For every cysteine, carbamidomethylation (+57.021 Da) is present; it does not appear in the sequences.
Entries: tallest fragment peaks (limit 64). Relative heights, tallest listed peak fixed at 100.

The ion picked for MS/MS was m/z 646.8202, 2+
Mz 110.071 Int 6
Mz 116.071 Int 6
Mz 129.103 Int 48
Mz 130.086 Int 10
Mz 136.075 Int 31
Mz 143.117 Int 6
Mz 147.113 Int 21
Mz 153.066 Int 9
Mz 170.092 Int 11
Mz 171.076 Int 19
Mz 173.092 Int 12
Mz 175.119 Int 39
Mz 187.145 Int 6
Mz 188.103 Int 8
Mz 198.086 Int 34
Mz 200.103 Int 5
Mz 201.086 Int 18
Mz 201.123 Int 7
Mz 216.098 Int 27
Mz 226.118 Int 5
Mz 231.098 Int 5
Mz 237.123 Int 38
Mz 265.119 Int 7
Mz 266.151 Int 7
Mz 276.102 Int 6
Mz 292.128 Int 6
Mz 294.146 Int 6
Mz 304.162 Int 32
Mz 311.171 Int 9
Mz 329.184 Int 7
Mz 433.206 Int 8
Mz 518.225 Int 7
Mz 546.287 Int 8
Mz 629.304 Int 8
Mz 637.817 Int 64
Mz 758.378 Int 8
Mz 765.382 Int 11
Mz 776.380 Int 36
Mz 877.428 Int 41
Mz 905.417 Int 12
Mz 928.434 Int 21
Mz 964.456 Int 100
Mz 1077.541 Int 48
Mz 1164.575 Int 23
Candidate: QSLSTETIEER (high, 99%)
Theoretical neutral mass: 1291.6256 Da; Intensity explained: 60%; Bond coverage: 9 of 10; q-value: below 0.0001; Protein match: Protein TIC 22-like, chloroplastic (A0A3Q7I8N2); Position in protein: 60-70; Precursor neutral mass: 1291.626 Da; Stretches of unproven order: E6-T7
Fragment assignments: 964.46 y8; 637.82 prec-18^2+; 1077.54 y9; 877.43 y7; 175.12 y1; 776.38 y6; 198.09 b2-18; 304.16 y2; 216.10 b2; 1164.58 y10; 311.17 b3-18; 188.10 a2; 758.38 y6-18; 546.29 y4; 433.21 y3; 329.18 b3; 201.12 internal SL; 231.10 internal TE

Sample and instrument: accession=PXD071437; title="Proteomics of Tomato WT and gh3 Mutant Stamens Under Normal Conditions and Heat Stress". Material from Solanum lycopersicum was analysed. Cleavage enzyme: trypsin. Which instrument? Q Exactive.